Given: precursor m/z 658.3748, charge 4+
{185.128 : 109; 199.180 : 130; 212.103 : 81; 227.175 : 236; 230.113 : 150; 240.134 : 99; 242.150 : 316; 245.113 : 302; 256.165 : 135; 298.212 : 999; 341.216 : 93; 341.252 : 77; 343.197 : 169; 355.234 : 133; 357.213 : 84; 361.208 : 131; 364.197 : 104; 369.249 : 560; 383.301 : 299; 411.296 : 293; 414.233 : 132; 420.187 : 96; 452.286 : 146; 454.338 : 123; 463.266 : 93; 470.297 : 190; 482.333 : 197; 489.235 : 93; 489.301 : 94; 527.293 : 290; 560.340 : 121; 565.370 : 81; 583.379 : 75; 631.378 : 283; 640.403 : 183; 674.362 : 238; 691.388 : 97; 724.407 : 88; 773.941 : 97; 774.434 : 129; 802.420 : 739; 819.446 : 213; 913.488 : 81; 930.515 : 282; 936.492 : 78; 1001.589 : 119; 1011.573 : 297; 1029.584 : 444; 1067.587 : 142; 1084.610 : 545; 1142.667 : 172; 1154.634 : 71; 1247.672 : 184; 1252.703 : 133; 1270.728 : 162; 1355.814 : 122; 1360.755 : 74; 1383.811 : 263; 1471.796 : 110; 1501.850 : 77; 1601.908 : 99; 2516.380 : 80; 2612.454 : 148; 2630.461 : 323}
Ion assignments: {"185.128": "b2", "212.103": "internal PN", "230.113": "internal TQ", "242.150": "y2-H2O", "341.216": "internal VLQ", "341.252": "internal KVL", "343.197": "y3-H2O", "355.234": "internal LQL", "361.208": "y3", "489.301": "y4", "527.293": "b5", "560.340": "y5", "631.378": "y6", "674.362": "b6", "773.941": "b13++", "802.420": "b7", "913.488": "b8-NH3", "930.515": "b8", "1001.589": "a9", "1011.573": "b9-H2O", "1029.584": "b9", "1067.587": "y10-NH3", "1084.610": "y10", "1142.667": "b10", "1247.672": "y11", "1270.728": "b11", "1355.814": "a12", "1360.755": "y12", "1383.811": "b12", "1471.796": "y13-NH3", "1601.908": "y14", "2630.461": "p"}
Likeliest peptide: LARADFQKVLQLYPNNKAAKTQL
Confidence in the match: confident
Other candidates: none close
Mods: none | Chemical formula: C119H196N34O33 | Theoretical neutral mass: 2629.4704 Da | Share of listed intensity explained: 53% | Bond coverage: 14 of 22 | From protein: Peptidyl-prolyl cis-trans isomerase FKBP4 (FKBP4, Q02790) | Protein positions: 371-393 | Organism: Homo sapiens | Termini: one end was not made by the enzyme | Stretches of unproven order: L1-A2, R3-D5, P14-K17, T21-L23

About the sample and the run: This sample is of Homo sapiens origin. Protein cleavage by Glu-C. MS/MS acquired on Q Exactive. Fragments with a clear isotope pattern were recalculated as singly charged ions.